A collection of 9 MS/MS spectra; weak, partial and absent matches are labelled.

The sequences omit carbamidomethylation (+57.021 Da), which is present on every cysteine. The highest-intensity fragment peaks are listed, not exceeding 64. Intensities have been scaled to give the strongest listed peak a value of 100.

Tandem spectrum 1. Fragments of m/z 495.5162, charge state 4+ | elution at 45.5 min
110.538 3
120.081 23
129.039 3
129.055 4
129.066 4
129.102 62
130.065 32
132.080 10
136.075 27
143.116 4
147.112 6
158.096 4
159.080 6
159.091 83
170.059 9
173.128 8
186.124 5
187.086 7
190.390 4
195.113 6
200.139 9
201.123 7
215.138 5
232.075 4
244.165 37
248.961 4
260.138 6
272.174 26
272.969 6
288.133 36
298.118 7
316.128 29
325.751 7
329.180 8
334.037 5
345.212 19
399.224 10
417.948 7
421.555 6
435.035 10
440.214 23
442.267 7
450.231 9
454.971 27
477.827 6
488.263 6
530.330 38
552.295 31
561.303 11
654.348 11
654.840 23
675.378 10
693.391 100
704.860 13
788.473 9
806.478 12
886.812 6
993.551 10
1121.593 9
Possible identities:
  AKELQTWEWIYGKTPK selected as M+1 (prob. 0.90)
Calculated mass: 1977.0360 Da; Organism: Homo sapiens
Annotated peaks: 129.102 -> y(1)-18, 136.075 -> Imm-Y, 147.112 -> y(1), 159.091 -> Imm-W, 186.124 -> internal-GK, 200.139 -> b(2), 244.165 -> y(2), 260.138 -> internal-TW-28, 288.133 -> internal-TW, 298.118 -> internal-WE-18, 316.128 -> internal-WE, 329.180 -> b(3), 345.212 -> y(3), 442.267 -> b(4), 450.231 -> internal-YGKT, 488.263 -> y(8)-17^2, 530.330 -> y(5), 552.295 -> y(9)-18^2, 561.303 -> y(9)^2, 654.348 -> y(10)^2, 675.378 -> y(6)-18, 693.391 -> y(6), 704.860 -> y(11)^2, 788.473 -> y(7)-18, 806.478 -> y(7), 1121.593 -> y(9)

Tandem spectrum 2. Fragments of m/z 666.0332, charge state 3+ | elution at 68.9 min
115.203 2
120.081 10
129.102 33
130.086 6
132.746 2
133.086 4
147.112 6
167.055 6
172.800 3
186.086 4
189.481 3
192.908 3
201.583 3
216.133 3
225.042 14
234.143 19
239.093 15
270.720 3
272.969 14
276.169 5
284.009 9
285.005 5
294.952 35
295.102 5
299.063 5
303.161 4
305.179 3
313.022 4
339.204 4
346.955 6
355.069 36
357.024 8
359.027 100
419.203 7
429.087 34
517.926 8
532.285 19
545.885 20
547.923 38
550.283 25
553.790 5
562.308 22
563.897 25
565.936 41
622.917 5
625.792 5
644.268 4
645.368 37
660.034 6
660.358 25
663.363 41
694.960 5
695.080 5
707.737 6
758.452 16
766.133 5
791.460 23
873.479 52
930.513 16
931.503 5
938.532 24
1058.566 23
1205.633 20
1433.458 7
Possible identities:
  RFDLLLDGQFKISGTASK (prob. 0.99)
Calculated mass: 1995.0789 Da; Organism: Homo sapiens
Annotated peaks: 120.081 -> Imm-F, 129.102 -> y(1)-18, 130.086 -> y(1)-17, 147.112 -> y(1), 186.086 -> internal-GQ, 216.133 -> y(2)-18, 234.143 -> y(2), 276.169 -> internal-FK, 305.179 -> y(3), 419.203 -> b(3), 532.285 -> b(4), 550.283 -> y(6), 553.790 -> y(11)-17^2, 562.308 -> y(11)^2, 645.368 -> b(5), 660.034 -> precursor-18^3, 660.358 -> precursor-17^3, 663.363 -> y(7), 758.452 -> b(6), 791.460 -> y(8), 873.479 -> b(7), 930.513 -> b(8), 938.532 -> y(9), 1058.566 -> b(9), 1205.633 -> b(10)

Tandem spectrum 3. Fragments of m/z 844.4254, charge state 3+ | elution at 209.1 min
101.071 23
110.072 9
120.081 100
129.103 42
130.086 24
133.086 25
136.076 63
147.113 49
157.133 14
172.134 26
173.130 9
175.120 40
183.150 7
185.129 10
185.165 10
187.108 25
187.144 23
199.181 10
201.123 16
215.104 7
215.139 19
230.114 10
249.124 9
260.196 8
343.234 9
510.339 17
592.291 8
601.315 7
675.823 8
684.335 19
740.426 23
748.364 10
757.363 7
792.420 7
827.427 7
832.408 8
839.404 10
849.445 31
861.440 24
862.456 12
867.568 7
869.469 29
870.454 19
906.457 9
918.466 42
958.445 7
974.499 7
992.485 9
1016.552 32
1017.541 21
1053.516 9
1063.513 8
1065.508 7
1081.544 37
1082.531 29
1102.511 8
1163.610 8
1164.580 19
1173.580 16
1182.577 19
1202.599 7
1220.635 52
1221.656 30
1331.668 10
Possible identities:
  EFDRVTLGYTQGFFETEHLLK selected as M+1 (prob. 0.90)
Calculated mass: 2529.2540 Da; Organism: Homo sapiens
Annotated peaks: 101.071 -> Imm-Q, 110.072 -> Imm-H, 120.081 -> Imm-F, 129.103 -> y(1)-18, 130.086 -> y(1)-17, 136.076 -> Imm-Y, 147.113 -> y(1), 173.130 -> internal-VT-28, 187.144 -> y(3)^2, 201.123 -> internal-VT, 215.139 -> internal-TL, 230.114 -> internal-TQ, 249.124 -> a(2), 260.196 -> y(2), 510.339 -> y(4), 675.823 -> b(12)-17^2, 684.335 -> b(12)^2, 740.426 -> y(6), 748.364 -> b(6), 861.440 -> b(7), 869.469 -> y(7), 918.466 -> b(8), 1016.552 -> y(8), 1063.513 -> b(9)-18, 1081.544 -> b(9), 1163.610 -> y(9), 1164.580 -> b(10)-18, 1182.577 -> b(10), 1220.635 -> y(10), 1331.668 -> y(11)-17

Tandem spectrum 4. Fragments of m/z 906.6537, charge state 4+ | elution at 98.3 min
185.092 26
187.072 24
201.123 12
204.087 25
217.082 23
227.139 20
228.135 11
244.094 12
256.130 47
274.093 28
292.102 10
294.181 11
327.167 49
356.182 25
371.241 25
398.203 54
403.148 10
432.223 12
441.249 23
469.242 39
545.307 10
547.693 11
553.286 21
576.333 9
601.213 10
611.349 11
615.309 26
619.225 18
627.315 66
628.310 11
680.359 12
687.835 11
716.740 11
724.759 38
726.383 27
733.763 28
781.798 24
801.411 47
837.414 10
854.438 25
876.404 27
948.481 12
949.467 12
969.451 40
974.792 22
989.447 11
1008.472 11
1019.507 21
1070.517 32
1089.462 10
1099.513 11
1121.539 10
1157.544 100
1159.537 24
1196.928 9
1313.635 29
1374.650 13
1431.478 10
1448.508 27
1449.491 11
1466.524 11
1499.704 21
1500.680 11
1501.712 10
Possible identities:
  TDADSESDNSDNNTIFVQGLGEGVSTDQVGEFFK selected as M+1 (prob. 0.45)
  TDADSESDNSDNNTIFVQ[Deamidated]GLGEGVSTDQVGEFFK (prob. 0.45)
Organism: Homo sapiens
Annotated peaks (top candidate): 217.082 -> b(2), 228.135 -> internal-GLG, 244.094 -> internal-GEG, 294.181 -> y(2), 403.148 -> b(4), 432.223 -> internal-FVQG, 441.249 -> y(3), 601.213 -> b(6)-18, 619.225 -> b(6), 627.315 -> y(5), 726.383 -> y(6), 837.414 -> y(7)-17, 854.438 -> y(7), 1070.517 -> y(9), 1157.544 -> y(10), 1313.635 -> y(12), 1448.508 -> b(14)-18, 1449.491 -> b(14)-17, 1466.524 -> b(14), 1499.704 -> y(14)

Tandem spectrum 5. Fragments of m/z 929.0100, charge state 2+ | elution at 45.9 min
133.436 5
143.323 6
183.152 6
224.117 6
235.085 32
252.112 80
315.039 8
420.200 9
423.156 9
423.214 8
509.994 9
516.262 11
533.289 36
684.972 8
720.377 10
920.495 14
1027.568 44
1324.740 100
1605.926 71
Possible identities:
  NHPALPLSPPLPSPTYR (prob. 0.90)
Calculated mass: 1855.9945 Da; Organism: Homo sapiens
Annotated peaks: 224.117 -> a(2), 235.085 -> b(2)-17, 252.112 -> b(2), 420.200 -> b(4), 516.262 -> b(5)-17, 533.289 -> b(5), 720.377 -> y(6), 920.495 -> precursor-17^2, 1027.568 -> y(9), 1324.740 -> y(12), 1605.926 -> y(15)

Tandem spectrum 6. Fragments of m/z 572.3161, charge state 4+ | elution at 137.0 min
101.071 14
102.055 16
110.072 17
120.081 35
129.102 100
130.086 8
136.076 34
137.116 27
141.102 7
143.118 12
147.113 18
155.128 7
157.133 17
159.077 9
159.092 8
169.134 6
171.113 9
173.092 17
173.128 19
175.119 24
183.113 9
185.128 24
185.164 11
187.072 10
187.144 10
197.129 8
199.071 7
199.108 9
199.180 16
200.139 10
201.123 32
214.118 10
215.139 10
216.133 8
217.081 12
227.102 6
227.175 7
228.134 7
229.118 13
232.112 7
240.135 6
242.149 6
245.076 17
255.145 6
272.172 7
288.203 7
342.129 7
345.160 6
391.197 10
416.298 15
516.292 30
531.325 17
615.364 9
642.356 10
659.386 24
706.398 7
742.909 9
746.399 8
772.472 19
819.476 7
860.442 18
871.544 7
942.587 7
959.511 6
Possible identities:
  SKDELSQAEKDLAVLQDKLR (prob. 0.90)
Calculated mass: 2285.2227 Da; Organism: Homo sapiens
Annotated peaks: 101.071 -> Imm-Q, 102.055 -> Imm-E, 175.119 -> y(1), 199.108 -> b(2)-17, 200.139 -> y(3)-17^2, 216.133 -> b(2), 288.203 -> y(2), 416.298 -> y(3), 531.325 -> y(4), 642.356 -> y(5)-17, 659.386 -> y(5), 772.472 -> y(6), 871.544 -> y(7), 942.587 -> y(8)

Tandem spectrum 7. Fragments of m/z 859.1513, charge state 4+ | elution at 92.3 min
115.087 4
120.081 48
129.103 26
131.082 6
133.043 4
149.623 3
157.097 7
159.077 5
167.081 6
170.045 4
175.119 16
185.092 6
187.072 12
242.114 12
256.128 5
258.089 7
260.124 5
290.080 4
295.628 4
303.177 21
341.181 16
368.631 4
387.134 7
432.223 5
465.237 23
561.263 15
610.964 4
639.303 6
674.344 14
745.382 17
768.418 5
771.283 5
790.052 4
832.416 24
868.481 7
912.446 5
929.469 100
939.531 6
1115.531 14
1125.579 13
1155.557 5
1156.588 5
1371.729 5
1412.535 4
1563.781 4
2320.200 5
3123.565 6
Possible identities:
  SATVKPGAVGAGEFVSPCESGDNTGEPSALEEQR (prob. 0.90)
Calculated mass: 3432.5740 Da; Organism: Homo sapiens
Annotated peaks: 120.081 -> Imm-F, 129.103 -> internal-VG-28, 131.082 -> a(2), 133.043 -> Imm-C(cam), 157.097 -> internal-VG, 159.077 -> b(2), 167.081 -> internal-SP-18, 175.119 -> y(1), 185.092 -> internal-SP, 187.072 -> internal-GE, 242.114 -> b(3)-18, 256.128 -> internal-PSA, 258.089 -> internal-PC, 260.124 -> b(3), 290.080 -> internal-CE, 303.177 -> y(2), 341.181 -> b(4)-18, 387.134 -> internal-PCE, 432.223 -> y(3), 465.237 -> y(8)^2, 561.263 -> y(4), 674.344 -> y(5), 745.382 -> y(6), 832.416 -> y(7), 868.481 -> b(10), 912.446 -> y(8)-17, 929.469 -> y(8), 939.531 -> b(11), 1115.531 -> y(10), 1125.579 -> b(13), 1371.729 -> b(15)

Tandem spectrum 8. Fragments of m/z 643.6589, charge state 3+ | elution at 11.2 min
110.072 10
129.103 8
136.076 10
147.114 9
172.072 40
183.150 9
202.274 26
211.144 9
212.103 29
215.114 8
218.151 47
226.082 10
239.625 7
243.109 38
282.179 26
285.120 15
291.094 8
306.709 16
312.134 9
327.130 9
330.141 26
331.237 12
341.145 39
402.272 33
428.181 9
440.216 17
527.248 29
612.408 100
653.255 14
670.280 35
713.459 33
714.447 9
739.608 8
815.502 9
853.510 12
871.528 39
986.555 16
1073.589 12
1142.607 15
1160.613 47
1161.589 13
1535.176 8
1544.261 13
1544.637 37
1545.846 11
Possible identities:
  NGASPNEVSSDGTTPLAIAK (prob. 0.99)
Calculated mass: 1927.9487 Da; Organism: Homo sapiens
Annotated peaks: 129.103 -> y(1)-18, 147.114 -> y(1), 172.072 -> b(2), 183.150 -> internal-PL-28, 211.144 -> internal-PL, 212.103 -> internal-PN, 215.114 -> a(3), 218.151 -> y(2), 226.082 -> b(3)-17, 243.109 -> b(3), 306.709 -> y(6)^2, 312.134 -> b(4)-18, 330.141 -> b(4), 331.237 -> y(3), 341.145 -> internal-PNE, 402.272 -> y(4), 428.181 -> internal-SPNE, 440.216 -> internal-PNEV, 527.248 -> internal-PNEVS, 612.408 -> y(6), 653.255 -> b(7)-17, 670.280 -> b(7), 713.459 -> y(7), 853.510 -> y(9)-18, 871.528 -> y(9), 986.555 -> y(10), 1073.589 -> y(11), 1142.607 -> y(12)-18, 1160.613 -> y(12)

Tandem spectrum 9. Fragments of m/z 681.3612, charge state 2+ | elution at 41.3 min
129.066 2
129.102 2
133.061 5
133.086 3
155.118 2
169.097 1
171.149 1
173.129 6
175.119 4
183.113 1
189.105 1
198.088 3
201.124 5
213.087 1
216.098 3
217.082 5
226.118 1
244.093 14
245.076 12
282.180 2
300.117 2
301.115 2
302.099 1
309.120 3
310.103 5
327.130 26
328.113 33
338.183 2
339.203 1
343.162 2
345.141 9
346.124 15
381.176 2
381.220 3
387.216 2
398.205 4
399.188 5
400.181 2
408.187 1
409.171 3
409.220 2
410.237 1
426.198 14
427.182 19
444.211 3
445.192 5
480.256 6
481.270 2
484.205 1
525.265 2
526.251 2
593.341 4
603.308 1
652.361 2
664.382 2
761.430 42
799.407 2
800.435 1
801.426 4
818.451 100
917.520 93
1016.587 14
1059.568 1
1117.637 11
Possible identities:
  DQTVVGPALAAYR selected as M+1 (prob. 0.85)
  DQ[Deamidated]TVVGPALAAYR (prob. 0.05)
Calculated mass: 1359.7147 Da; Organism: Homo sapiens
Annotated peaks (top candidate): 169.097 -> internal-PA, 173.129 -> internal-TV-28, 175.119 -> y(1), 183.113 -> internal-TV-18, 201.124 -> internal-TV, 216.098 -> a(2), 226.118 -> internal-GPA, 244.093 -> b(2), 282.180 -> internal-PAL, 327.130 -> b(3)-18, 328.113 -> b(3)-17, 338.183 -> y(2), 339.203 -> internal-GPAL, 345.141 -> b(3), 381.220 -> y(7)^2, 409.220 -> y(3), 426.198 -> b(4)-18, 427.182 -> b(4)-17, 444.211 -> b(4), 480.256 -> y(4), 525.265 -> b(5)-18, 526.251 -> b(5)-17, 593.341 -> y(5), 664.382 -> y(6), 761.430 -> y(7), 801.426 -> y(8)-17, 818.451 -> y(8), 917.520 -> y(9), 1016.587 -> y(10), 1117.637 -> y(11)

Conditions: The sample was obtained from Homo sapiens. enzyme=trypsin. The spectra were recorded with HCD fragmentation.